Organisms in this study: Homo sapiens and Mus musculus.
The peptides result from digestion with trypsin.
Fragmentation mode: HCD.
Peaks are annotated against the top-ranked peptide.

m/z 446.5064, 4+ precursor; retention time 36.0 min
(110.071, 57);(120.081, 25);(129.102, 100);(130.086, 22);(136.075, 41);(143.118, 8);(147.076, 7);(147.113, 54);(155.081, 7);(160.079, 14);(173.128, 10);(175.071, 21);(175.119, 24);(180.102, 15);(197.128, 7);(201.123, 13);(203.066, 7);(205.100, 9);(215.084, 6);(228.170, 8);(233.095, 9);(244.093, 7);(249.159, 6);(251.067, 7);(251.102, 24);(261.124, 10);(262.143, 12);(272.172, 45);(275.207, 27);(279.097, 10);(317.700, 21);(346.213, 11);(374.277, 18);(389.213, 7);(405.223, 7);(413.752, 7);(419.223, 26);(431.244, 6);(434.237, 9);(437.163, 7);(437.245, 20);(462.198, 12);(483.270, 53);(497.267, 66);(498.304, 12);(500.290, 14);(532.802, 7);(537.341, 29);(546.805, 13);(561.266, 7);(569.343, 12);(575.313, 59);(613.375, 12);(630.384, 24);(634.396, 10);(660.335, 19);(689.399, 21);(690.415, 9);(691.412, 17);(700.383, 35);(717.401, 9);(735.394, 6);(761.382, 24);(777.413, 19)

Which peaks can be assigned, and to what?
147.113: y(1) +K
275.207: y(2) +K
374.277: y(3) +V
537.341: y(4) +Y
634.396: y(5) +P
317.700: y(5)++
691.412: y(6) +G
346.213: y(6)++
498.304: b(4)
569.343: b(5) +A
700.383: b(6) +M
419.223: b(7)++ +H
497.267: b(9)++ +GV
546.805: b(10)++ +V
575.313: b(11)++ +G
129.102: y(1)-H2O
130.086: y(1)-NH3
155.081: internal GP
228.170: internal VK
261.124: internal PY
110.071: immonium H
136.075: immonium Y

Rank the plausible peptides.
IRIDAMHGVVGPYVKK - 0.99

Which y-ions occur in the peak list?
y1, y2, y3, y4, y5 and y6.